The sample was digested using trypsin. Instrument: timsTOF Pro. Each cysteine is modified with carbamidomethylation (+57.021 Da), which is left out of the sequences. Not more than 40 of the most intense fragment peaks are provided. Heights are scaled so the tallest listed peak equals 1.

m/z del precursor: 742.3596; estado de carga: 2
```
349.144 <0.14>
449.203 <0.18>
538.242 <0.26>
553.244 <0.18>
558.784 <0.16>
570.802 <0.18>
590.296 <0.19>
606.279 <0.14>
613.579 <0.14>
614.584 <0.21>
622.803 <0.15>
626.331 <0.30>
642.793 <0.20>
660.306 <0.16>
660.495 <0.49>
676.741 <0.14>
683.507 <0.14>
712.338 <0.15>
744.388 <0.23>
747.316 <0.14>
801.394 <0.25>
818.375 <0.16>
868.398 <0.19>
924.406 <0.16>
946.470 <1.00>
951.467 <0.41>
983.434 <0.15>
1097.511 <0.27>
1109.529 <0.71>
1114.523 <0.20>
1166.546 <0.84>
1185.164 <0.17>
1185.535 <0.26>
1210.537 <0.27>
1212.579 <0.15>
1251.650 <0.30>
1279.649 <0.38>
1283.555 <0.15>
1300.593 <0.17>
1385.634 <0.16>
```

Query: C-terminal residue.
Alanine [A].

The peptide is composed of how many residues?
13 residues.

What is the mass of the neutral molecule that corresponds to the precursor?
Using (m/z − 1.00728) × 2, the mass is 1482.705 Da.

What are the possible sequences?
1. AINAYREQYGIDA, 0.99

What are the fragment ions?
b8 946.470, b10 1166.546, b9 1109.529, y8 951.467, b11 1279.649, y9-NH3 1097.511, y5 538.242, y10 1185.535, b7-NH3 801.394, y9 1114.523, internal YGID 449.203

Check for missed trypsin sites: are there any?
1, on the C-terminal side of R6.

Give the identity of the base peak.
Ion: b8. m/z: 946.470. Corresponds to the first 8 residues (AINAYREQ), charge 1+.

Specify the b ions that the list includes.
b8, b9, b10 and b11.

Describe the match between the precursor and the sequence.
Error in ppm: -3.8 (calculated m/z 742.3624).